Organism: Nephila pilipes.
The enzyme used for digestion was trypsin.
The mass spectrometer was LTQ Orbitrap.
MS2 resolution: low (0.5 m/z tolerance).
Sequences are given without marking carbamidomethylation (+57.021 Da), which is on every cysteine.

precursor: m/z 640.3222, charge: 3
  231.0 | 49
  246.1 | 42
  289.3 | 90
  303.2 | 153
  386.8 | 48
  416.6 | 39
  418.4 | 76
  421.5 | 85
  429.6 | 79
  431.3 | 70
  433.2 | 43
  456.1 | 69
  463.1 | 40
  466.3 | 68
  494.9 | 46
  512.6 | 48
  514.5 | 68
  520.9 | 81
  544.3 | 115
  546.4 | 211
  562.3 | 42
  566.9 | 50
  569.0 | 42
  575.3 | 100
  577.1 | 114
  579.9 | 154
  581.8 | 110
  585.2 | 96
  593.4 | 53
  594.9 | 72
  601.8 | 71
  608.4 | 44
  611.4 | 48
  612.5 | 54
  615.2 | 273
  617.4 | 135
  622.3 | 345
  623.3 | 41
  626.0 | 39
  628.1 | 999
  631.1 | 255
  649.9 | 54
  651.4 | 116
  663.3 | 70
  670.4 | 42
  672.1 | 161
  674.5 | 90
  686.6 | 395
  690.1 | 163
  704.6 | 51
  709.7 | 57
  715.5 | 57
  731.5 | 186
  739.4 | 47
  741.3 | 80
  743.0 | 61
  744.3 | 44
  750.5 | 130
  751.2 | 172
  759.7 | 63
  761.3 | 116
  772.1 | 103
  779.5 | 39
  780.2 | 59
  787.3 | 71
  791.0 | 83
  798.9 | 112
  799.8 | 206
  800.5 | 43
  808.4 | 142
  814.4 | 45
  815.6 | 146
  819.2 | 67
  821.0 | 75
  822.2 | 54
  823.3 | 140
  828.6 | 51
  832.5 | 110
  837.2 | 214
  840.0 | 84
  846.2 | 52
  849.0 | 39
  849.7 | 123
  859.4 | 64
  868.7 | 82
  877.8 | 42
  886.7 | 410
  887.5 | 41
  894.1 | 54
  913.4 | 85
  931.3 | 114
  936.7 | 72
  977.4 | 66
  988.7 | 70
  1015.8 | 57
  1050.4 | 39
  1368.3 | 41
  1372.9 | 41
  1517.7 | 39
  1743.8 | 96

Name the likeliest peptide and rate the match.
ASSMAEIAAVEQGGQSVGVK
Est. probability: 99%

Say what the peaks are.
mz,ion
303.2,y3
617.4,y6
674.5,y7
731.5,y8
859.4,y9
988.7,y10
494.9,y10++
544.3,y11++
579.9,y12++
615.2,y13++
672.1,y14++
772.1,y16++
577.1,b6
289.3,b6++
690.1,b7
761.3,b8
832.5,b9
931.3,b10
466.3,b10++
594.9,b12++
1517.7,b16
886.7,b19++
1743.8,y18-NH3
814.4,b9-H2O
913.4,b10-H2O
750.5,b16-H2O++
799.8,b17-H2O++
837.2,b18++ or y17++

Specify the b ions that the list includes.
b6, b7, b8, b9, b10, b12, b16 and b19.